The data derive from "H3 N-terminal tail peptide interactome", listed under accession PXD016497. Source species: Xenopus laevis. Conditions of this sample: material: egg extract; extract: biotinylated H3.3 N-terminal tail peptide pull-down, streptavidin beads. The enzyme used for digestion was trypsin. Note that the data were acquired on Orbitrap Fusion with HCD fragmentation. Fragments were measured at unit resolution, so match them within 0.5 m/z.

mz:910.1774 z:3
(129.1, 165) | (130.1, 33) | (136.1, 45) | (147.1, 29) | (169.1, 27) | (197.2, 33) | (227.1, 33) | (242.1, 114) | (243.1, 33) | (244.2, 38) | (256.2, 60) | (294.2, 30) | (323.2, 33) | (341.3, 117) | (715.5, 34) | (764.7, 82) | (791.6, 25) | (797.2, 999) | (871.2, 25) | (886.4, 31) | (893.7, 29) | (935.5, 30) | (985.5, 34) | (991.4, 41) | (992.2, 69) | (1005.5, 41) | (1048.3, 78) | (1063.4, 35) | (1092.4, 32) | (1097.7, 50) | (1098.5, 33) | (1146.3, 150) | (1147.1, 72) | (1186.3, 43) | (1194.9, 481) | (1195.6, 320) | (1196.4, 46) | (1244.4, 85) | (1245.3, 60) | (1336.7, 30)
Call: LKVPPAINQFTQALDRQTATQLFK - 90%
Mods: none | Molecular formula: C124H202N34O35 | Monoisotopic mass: 2727.5072 Da | Share of listed intensity explained: 63% | Bonds covered: 7 of 23 | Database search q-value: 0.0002 | Precursor neutral mass: 2727.510 Da | Residues the ladder does not order: L1-K2, P5-I7, N8-D15, R16-L22
Interpreted peaks:
m/z 147.1: y(1)+
m/z 294.2: y(2)+
m/z 1092.4: y(9)+
m/z 1005.5: y(17)++
m/z 1146.3: y(20)++
m/z 764.7: y(20)+++
m/z 1194.9: y(21)++
m/z 797.2: y(21)+++
m/z 1244.4: y(22)++
m/z 242.1: b(2)+
m/z 341.3: b(3)+
m/z 129.1: y(1)-H2O+
m/z 323.2: b(3)-H2O+